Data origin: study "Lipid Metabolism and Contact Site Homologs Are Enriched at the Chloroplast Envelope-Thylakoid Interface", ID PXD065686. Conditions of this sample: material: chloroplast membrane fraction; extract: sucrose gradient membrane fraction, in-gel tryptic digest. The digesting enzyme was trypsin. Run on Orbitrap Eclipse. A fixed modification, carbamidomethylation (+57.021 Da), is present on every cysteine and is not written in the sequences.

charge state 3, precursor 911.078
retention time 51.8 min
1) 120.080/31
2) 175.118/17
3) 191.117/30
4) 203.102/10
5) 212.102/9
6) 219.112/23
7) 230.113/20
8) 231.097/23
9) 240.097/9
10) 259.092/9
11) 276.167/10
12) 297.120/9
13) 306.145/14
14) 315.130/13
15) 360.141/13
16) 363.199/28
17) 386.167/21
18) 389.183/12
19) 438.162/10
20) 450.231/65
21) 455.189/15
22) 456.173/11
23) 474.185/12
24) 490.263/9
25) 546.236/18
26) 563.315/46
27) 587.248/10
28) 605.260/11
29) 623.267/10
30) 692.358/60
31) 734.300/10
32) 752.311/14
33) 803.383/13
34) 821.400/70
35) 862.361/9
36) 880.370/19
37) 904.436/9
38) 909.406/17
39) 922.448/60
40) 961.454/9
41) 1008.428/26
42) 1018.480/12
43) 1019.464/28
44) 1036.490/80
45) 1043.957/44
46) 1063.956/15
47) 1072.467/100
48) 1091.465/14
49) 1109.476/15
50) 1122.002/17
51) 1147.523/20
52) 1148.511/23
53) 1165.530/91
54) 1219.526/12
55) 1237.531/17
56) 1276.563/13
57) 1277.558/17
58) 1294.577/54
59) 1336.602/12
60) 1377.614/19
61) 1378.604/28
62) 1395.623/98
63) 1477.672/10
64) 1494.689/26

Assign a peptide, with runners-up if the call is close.
1) FASTSEEQQTQVTEENTEELSSTR (0.99)

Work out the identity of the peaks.
y1 +R = 175.118, y2 +T = 276.167, y3 +S = 363.199, y4 +S = 450.231, y5 +L = 563.315, y6 +E = 692.358, y7 +E = 821.400, y8 +T = 922.448, y9 +N = 1036.490, y10 +E = 1165.530, y11 +E = 1294.577, y12 +T = 1395.623, y13 +V = 1494.689, b2 +FA = 219.112, b3 +S = 306.145, b6 +TSE = 623.267, b7 +E = 752.311, b8 +Q = 880.370, b9 +Q = 1008.428, b10 +T = 1109.476, b11 +Q = 1237.531, b12 +V = 1336.602, y7-H2O = 803.383, y8-H2O = 904.436, y9-H2O = 1018.480, y9-NH3 = 1019.464, y10-H2O = 1147.523, y10-NH3 = 1148.511, y11-H2O = 1276.563, y11-NH3 = 1277.558, y12-H2O = 1377.614, y12-NH3 = 1378.604, y13-NH3 = 1477.672, b4-H2O = 389.183, b6-H2O = 605.260, b7-H2O = 734.300, b8-H2O = 862.361, b10-H2O = 1091.465, b11-H2O = 1219.526, a2 = 191.117, int. TE-CO = 203.102, int. QT-H2O = 212.102, int. QT = 230.113, int. TE = 231.097, int. EE = 259.092, int. TEE = 360.141, int. EQQ = 386.167, int. SEEQ = 474.185, imm F = 120.080

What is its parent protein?
RRM domain-containing protein (KIW84_051668, A0A9D4WMP7, Pisum sativum), residues 74 to 97.

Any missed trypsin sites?
No, none.

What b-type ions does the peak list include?
b2, b3, b6, b7, b8, b9, b10, b11 and b12.